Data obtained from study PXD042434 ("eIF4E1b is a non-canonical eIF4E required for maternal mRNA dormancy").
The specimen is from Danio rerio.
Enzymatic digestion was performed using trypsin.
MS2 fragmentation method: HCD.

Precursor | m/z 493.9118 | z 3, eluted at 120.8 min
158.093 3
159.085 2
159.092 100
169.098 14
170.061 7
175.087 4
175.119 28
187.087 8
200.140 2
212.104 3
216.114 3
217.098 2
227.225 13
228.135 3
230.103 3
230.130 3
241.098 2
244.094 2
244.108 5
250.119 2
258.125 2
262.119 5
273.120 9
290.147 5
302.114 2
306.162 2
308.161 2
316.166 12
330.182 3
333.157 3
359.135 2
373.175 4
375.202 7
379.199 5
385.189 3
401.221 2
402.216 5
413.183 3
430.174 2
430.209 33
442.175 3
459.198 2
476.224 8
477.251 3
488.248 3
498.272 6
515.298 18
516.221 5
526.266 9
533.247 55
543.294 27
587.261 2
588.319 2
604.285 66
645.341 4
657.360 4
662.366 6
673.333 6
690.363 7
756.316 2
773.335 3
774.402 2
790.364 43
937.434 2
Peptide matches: {"PAFNLFWAGWDR": "99%"}
Modifications: none | Formula: C73H94N18O16 | Calculated monoisotopic mass: 1478.7095 Da | Bond coverage: 10 of 11 | From protein: Protease 1 (P15636) | Peptide ends: one end was not made by the enzyme | Stretches of unproven order: P1-A2
Annotation:
158.093 3 y1-NH3
159.085 2 ?
159.092 100 W immonium
169.098 14 b2
170.061 7 ?
175.087 4 ?
175.119 28 y1
187.087 8 ?
200.140 2 internal NL-CO
212.104 3 ?
216.114 3 internal GW-CO
217.098 2 ?
227.225 13 ?
228.135 3 internal NL
230.103 3 y3-NH3(2+)
230.130 3 ?
241.098 2 ?
244.094 2 ?
244.108 5 internal GW
250.119 2 ?
258.125 2 y4-H2O(2+)
262.119 5 internal FN
273.120 9 y2-NH3
290.147 5 y2
302.114 2 internal WD
306.162 2 ?
308.161 2 ?
316.166 12 b3
330.182 3 ?
333.157 3 internal AFN
359.135 2 internal GWD
373.175 4 ?
375.202 7 internal FNL
379.199 5 ?
385.189 3 ?
401.221 2 ?
402.216 5 a4
413.183 3 b4-NH3
430.174 2 internal AGWD
430.209 33 b4
442.175 3 ?
459.198 2 y3-NH3
476.224 8 y3
477.251 3 ?
488.248 3 ?
498.272 6 ?
515.298 18 a5
516.221 5 y4-NH3
526.266 9 b5-NH3
533.247 55 y4
543.294 27 b5
587.261 2 y5-NH3
588.319 2 ?
604.285 66 y5
645.341 4 ?
657.360 4 ?
662.366 6 a6
673.333 6 b6-NH3
690.363 7 b6
756.316 2 ?
773.335 3 y6-NH3
774.402 2 ?
790.364 43 y6
937.434 2 y7